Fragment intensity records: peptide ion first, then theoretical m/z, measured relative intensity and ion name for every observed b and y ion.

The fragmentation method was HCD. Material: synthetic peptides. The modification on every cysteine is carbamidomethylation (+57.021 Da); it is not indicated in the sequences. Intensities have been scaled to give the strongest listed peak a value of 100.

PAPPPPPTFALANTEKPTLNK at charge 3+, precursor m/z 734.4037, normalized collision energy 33
[131.08, 12] y2^2
[147.11, 34] y1
[169.10, 72] b2
[261.16, 19] y2
[266.15, 19] b3
[350.72, 5] y6^2
[363.20, 12] b4
[374.24, 10] y3
[465.77, 11] y8^2
[475.29, 5] y4
[522.79, 15] y9^2
[558.31, 12] y10^2
[572.34, 67] y5
[614.85, 6] y11^2
[700.44, 19] y6
[755.41, 14] b8
[822.95, 20] y15^2
[829.48, 21] y7
[871.48, 93] y16^2
[902.48, 13] b9
[920.00, 100] y17^2
[930.53, 14] y8
[968.53, 62] y18^2
[973.51, 20] b10
[1044.57, 24] y9
[1115.61, 24] y10

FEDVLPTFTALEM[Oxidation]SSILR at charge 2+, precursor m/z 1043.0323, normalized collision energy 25
[175.12, 2] y1
[277.12, 6] b2
[288.20, 3] y2
[392.15, 22] b3
[401.29, 1] y3
[488.32, 2] y4
[491.21, 30] b4
[575.35, 3] y5
[604.30, 29] b5
[642.34, 1] y11^2
[701.35, 1] b6
[722.39, 3] y6
[741.39, 23] y13^2
[797.93, 12] y14^2
[802.40, 2] b7
[851.43, 6] y7
[904.98, 5] y16^2
[949.47, 2] b8
[964.51, 6] y8
[1035.55, 8] y9
[1050.51, 1] b9
[1121.55, 1] b10
[1136.60, 12] y10
[1234.64, 1] b11
[1283.67, 4] y11
[1384.71, 4] y12
[1481.77, 100] y13
[1594.85, 10] y14
[1693.92, 1] y15
[1808.95, 1] y16

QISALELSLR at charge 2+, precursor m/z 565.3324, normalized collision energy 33
[175.12, 10] y1
[242.15, 10] b2
[288.20, 4] y2
[329.18, 2] b3
[365.73, 3] y6^2
[375.24, 14] y3
[400.22, 1] b4
[444.76, 1] y8^2
[488.32, 28] y4
[617.36, 50] y5
[642.35, 1] b6
[730.45, 36] y6
[801.48, 18] y7
[888.51, 100] y8
[1001.60, 4] y9

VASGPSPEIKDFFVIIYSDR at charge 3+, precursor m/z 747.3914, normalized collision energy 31
[171.11, 49] b2
[175.12, 26] y1
[258.14, 10] b3
[290.15, 3] y2
[315.17, 4] b4
[327.17, 2] y5^2
[377.18, 20] y3
[383.71, 3] y6^2
[499.25, 4] b6
[540.24, 83] y4
[596.30, 1] b7
[614.81, 3] b12^2
[653.33, 100] y5
[688.35, 10] b13^2
[701.87, 5] y11^2
[725.35, 3] b8
[737.88, 4] b14^2
[758.41, 4] y12^2
[766.41, 90] y6
[794.42, 1] b15^2
[838.43, 6] b9
[865.48, 36] y7
[871.46, 29] y14^2
[914.98, 5] y15^2
[963.50, 16] y16^2
[966.53, 1] b10
[992.01, 18] y17^2
[1012.55, 17] y8
[1035.53, 53] y18^2
[1071.05, 19] y19^2
[1081.55, 4] b11
[1159.61, 9] y9
[1228.62, 5] b12
[1274.64, 16] y10
[1375.69, 6] b13
[1402.74, 6] y11
[1474.76, 3] b14
[1515.82, 2] y12

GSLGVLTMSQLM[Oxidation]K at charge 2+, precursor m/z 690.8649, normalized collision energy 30
[145.06, 2] b2
[147.11, 9] y1
[258.14, 8] b3
[294.15, 19] y2
[315.17, 39] b4
[407.23, 19] y3
[414.23, 20] b5
[484.25, 4] y8^2
[527.32, 4] b6
[535.29, 9] y4
[562.30, 1] y10^2
[622.32, 34] y5
[628.37, 4] b7
[753.36, 35] y6
[759.41, 1] b8
[846.44, 1] b9
[854.41, 81] y7
[967.50, 100] y8
[1066.56, 11] y9
[1123.58, 29] y10